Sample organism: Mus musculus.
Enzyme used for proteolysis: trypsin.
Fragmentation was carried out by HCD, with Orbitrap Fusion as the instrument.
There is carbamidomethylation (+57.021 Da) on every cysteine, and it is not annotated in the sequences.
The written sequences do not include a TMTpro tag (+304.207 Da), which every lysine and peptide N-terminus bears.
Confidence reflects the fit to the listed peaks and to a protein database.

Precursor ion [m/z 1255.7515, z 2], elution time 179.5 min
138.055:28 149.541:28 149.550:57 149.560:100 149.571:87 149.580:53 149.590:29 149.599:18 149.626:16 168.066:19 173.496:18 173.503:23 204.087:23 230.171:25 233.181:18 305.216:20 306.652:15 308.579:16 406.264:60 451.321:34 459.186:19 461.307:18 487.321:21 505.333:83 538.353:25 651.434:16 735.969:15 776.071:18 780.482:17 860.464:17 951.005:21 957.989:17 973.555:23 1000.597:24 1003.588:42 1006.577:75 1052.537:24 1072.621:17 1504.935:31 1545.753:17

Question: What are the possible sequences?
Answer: TVPEELVKPEELSK
Estimated probability: 99%

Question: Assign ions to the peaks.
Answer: intact tag = 305.22 | b1 = 406.26 | y1 = 451.32 | b2-18 = 487.32 | b2 = 505.33 | y2 = 538.35 | y3 = 651.43 | y4 = 780.48 | b5 = 860.46 | b6 = 973.56 | int. PEELVK = 1000.60 | y12(2+) = 1003.59 | y6 = 1006.58 | b7 = 1072.62 | b8 = 1504.94

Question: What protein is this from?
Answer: Pre-mRNA-processing factor 19 (Prpf19, Q99KP6), residues 193 to 206.

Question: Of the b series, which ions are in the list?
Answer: b1, b2, b5, b6, b7 and b8.

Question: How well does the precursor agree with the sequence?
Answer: The error is +2.4 ppm, given a calculated m/z of 1255.7485.

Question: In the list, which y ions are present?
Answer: y1, y2, y3, y4, y6 and y12.